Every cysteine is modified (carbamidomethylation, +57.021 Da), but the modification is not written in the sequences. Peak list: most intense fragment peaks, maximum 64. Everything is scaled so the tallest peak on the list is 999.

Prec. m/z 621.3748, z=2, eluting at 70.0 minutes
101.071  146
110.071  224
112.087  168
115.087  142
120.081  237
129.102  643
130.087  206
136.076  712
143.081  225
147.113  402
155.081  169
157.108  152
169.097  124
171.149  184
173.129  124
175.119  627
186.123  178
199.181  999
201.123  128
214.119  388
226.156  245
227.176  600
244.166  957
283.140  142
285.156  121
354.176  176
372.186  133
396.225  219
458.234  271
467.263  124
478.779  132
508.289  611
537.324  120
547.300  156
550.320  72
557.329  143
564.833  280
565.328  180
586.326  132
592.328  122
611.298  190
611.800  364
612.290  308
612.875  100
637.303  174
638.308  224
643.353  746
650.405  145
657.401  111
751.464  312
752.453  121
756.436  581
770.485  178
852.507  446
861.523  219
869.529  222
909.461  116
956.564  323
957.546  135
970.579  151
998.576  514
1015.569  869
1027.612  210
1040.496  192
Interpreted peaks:
147.113  y1 +K
244.166  y2 +P
537.324  y4 +RH
650.405  y5 +L
751.464  y6 +T
852.507  y7 +T
1015.569  y8 +Y
508.289  y8²⁺
564.833  y9²⁺ +L
227.176  b2 +LL
592.328  b5 +YTT
861.523  b7 +LR
998.576  b8 +H
129.102  y1-H2O
130.087  y1-NH3
226.156  y2-H2O
199.181  a2
970.579  a8
110.071  immonium H
112.087  immonium R-NH3
136.076  immonium Y
Proposed peptide: LLYTTLRHPK
Certainty: very high, 99%
PTMs: none; Theoretical neutral mass: 1240.7292 Da; Precursor mass error: +4.7 ppm; Explained intensity: 50%; Backbone bonds with an ion: 9 of 9; From protein: NACHT, LRR and PYD domains-containing protein 2 (NLRP2, Q9NX02); Observed mass: 1240.735 Da; Residues whose order the peaks leave open: none

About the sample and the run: The sample material stems from Homo sapiens. The sample: material: cell line; strain: OVISE. Digestion enzyme: trypsin. Spectra were acquired by HCD fragmentation.